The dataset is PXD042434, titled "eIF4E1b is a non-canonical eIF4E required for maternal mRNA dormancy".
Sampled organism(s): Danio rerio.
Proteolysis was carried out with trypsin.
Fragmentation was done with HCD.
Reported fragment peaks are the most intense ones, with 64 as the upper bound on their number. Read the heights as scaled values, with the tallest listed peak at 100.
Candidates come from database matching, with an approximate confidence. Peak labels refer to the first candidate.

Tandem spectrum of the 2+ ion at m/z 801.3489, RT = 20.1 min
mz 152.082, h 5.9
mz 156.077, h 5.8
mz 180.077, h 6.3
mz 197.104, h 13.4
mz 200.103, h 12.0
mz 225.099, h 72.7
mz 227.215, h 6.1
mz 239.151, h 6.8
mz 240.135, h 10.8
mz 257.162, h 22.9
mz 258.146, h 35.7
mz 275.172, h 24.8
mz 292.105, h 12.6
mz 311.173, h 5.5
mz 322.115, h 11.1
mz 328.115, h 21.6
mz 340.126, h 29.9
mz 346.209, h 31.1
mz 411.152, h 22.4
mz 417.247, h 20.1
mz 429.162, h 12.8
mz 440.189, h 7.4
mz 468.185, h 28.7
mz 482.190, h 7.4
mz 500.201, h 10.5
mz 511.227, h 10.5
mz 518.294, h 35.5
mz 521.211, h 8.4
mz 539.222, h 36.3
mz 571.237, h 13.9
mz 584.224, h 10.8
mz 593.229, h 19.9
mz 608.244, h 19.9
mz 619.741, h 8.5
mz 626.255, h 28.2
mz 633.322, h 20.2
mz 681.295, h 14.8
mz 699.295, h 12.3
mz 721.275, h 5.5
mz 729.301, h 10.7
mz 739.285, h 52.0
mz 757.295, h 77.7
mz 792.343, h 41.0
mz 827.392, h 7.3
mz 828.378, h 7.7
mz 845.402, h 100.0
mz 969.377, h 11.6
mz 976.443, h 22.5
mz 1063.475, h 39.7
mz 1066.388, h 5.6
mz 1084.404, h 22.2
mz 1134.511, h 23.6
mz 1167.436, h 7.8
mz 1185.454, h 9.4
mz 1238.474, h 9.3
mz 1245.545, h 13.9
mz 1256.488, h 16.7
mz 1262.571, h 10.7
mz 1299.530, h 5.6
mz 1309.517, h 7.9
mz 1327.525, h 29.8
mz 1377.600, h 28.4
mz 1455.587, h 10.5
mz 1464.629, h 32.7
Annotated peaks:
- 275.172: y2 +QK
- 346.209: y3 +A
- 417.247: y4 +A
- 518.294: y5 +T
- 633.322: y6 +D
- 845.402: y8 +PD
- 976.443: y9 +M
- 1063.475: y10 +S
- 1134.511: y11 +A
- 1262.571: y12 +Q
- 1377.600: y13 +D
- 1464.629: y14 +S
- 225.099: b2 +HS
- 340.126: b3 +D
- 468.185: b4 +Q
- 539.222: b5 +A
- 626.255: b6 +S
- 757.295: b7 +M
- 969.377: b9 +PD
- 1084.404: b10 +D
- 1185.454: b11 +T
- 593.229: b11^2
- 1256.488: b12 +A
- 1327.525: b13 +A
- 1455.587: b14 +Q
- 257.162: y2-18
- 258.146: y2-17
- 827.392: y8-18
- 828.378: y8-17
- 1245.545: y12-17
- 322.115: b3-18
- 521.211: b5-18
- 608.244: b6-18
- 739.285: b7-18
- 1066.388: b10-18
- 1167.436: b11-18
- 584.224: b11-18^2
- 1238.474: b12-18
- 619.741: b12-18^2
- 1309.517: b13-18
- 197.104: a2
- 440.189: a4
- 511.227: a5
- 729.301: a7
- 1299.530: a13
- 792.343: prec-18^2
- 200.103: int. QA
- 328.115: int. PDD
- 429.162: int. PDDT
- 500.201: int. PDDTA
- 571.237: int. PDDTAA
Best candidate: HSDQASMPDDTAAQK
Confidence in the match: 0.99
Molecular formula: C63H100N20O27S
Theoretical neutral mass: 1600.6787 Da
Precursor error: +2.8 ppm
Intensity explained: 91%
Bond coverage: 13 of 14
Source protein: Myosin-9 isoform X1 (myh9b, A0AC58J082)
Protein positions: 364-378
Species: Danio rerio
Residues whose order the peaks leave open: P8-D9